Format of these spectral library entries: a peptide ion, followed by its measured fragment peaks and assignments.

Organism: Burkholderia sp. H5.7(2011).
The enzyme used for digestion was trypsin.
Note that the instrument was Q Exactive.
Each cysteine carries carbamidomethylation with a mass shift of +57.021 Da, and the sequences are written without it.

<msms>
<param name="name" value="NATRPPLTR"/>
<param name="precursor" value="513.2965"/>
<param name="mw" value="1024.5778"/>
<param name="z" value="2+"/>
<mz>72.081 74.060 84.081 86.097 87.056 88.040 99.132 110.071 112.087 115.087 129.102 130.086 141.066 147.113 157.109 158.092 171.113 175.119 186.087 208.003 216.134 241.129 258.143 259.141 287.134 292.181 303.683 443.234 482.282 482.771 486.301 491.282 491.791 495.775 504.289 504.782 516.613 565.344 566.331 583.356 722.427 750.420 807.445 823.474 833.447 851.470 869.486 904.488</mz>
<ab>63 165 259 221 117 194 36 136 118 39 204 42 33 131 37 445 36 731 234 226 39 71 39 104 43 161 72 372 67 37 54 358 44 128 390 913 55 47 67 999 265 155 70 529 71 275 67 139</ab>
<assignment>"" "imm. T" "" "imm. L/I" "a1+" "" "" "" "imm. R-NH3" "" "" "" "" "" "y1-H2O+" "a2+" "" "y1+" "b2+" "" "" "" "" "a3+" "b3+" "y5++" "" "b4+" "" "" "y4+" "" "" "" "precursor-H2O++" "precursor-NH3++" "" "y5-H2O+" "y5-NH3+" "y5+" "y6-NH3+" "b7+" "" "y7-NH3+" "" "b8+" "" ""</assignment>
</msms>
Probability: 99%

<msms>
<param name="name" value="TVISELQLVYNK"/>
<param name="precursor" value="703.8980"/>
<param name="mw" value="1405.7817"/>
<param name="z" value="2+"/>
<mz>101.071 110.071 120.081 129.102 130.086 135.080 136.075 141.102 143.116 147.112 169.097 169.133 173.128 175.118 183.112 185.164 197.128 201.123 213.159 217.080 242.150 261.156 303.677 304.130 312.155 314.207 319.707 330.165 355.234 390.196 424.217 458.223 482.311 512.270 523.281 553.299 571.300 621.381 622.380 636.365 638.406 670.370 689.362 747.401 764.424 768.463 836.434 877.503 1006.551 1093.587 1206.671 1207.651</mz>
<ab>114 112 63 282 39 38 185 67 38 64 121 154 999 53 47 53 106 806 142 49 61 265 122 39 54 62 480 38 67 48 340 69 49 43 119 41 66 40 42 143 428 53 44 48 107 49 43 129 63 423 351 40</ab>
<assignment>"imm. Q" "" "" "y1-H2O+" "y1-NH3+" "" "imm. Y" "" "" "y1+" "" "" "a2+" "" "b2-H2O+" "int. VI-CO" "" "b2+" "int. VI" "int. SE" "int. LQ" "y2+" "" "" "int. ISE-H2O" "b3+" "" "int. ISE" "int. LQL" "" "y3+" "int. SELQ" "" "b5-H2O+" "y4+" "" "" "" "" "y5+" "" "" "" "y6-NH3+" "y6+" "" "" "y7+" "y8+" "y9+" "y10+" ""</assignment>
</msms>
Probability: 99%

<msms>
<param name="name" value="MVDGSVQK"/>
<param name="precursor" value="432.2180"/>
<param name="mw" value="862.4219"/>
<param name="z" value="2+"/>
<mz>61.012 70.066 72.081 74.061 84.045 84.081 86.097 101.072 102.056 104.053 110.072 120.082 129.066 129.102 136.076 143.118 147.113 158.100 175.119 193.097 203.122 207.114 207.745 217.137 221.092 230.114 231.117 240.134 257.161 258.146 259.178 275.170 278.682 287.688 292.130 303.213 303.652 303.692 314.199 323.206 341.147 359.157 374.242 395.733 404.739 415.728 416.297 418.285 418.619 424.247 517.348 518.288 541.390 556.364 557.341 574.367 597.317 616.294 620.305 627.390 628.378 633.320 645.405 732.383</mz>
<ab>16 85 119 68 73 122 100 44 51 239 20 38 15 190 289 19 49 120 175 999 395 16 65 17 400 17 54 18 18 54 29 72 67 81 45 37 20 19 91 311 34 17 15 15 82 33 77 35 58 27 93 84 15 41 18 513 16 18 16 52 18 174 817 46</ab>
<assignment>"" "" "imm. V" "" "imm. Q-NH3" "imm. K-NH3" "" "imm. Q" "" "imm. M" "" "" "" "y1-H2O+" "" "" "y1+" "" "" "" "a2+" "" "" "" "" "" "b2+" "" "y2-H2O+" "y2-NH3+" "" "y2+" "" "" "" "" "" "" "" "" "" "" "y3+" "" "" "" "" "" "" "" "" "y5+" "" "" "" "" "" "y6-NH3+" "" "" "" "y6+" "" "y7+"</assignment>
</msms>
Probability: 99%